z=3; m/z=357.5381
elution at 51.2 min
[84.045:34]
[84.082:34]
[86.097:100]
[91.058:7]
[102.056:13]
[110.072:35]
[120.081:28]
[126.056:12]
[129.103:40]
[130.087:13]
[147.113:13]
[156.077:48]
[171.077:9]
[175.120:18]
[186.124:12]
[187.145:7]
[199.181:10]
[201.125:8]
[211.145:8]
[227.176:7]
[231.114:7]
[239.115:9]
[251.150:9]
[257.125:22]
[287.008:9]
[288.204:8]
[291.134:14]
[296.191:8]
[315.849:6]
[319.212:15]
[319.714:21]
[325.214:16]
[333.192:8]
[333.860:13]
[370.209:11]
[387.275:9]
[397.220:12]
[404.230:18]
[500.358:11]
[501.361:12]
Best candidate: AGKFPSLLTH
Match probability: 75%
Precursor neutral mass: 1069.592 Da
Peak annotations:
156.077 y1 +H
257.125 y2 +T
370.209 y3 +L
333.860 y9^3
404.230 b4
239.115 y2-H2O
333.192 internal-GKF
84.082 Imm-K-NH3
86.097 Imm-L/I
110.072 Imm-H
120.081 Imm-F

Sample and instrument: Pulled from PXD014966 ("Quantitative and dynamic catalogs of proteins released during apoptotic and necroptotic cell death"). Biological source: Homo sapiens. The sample: time: 1 h; method: label-free. The proteins were cleaved with trypsin. Fragmentation = HCD.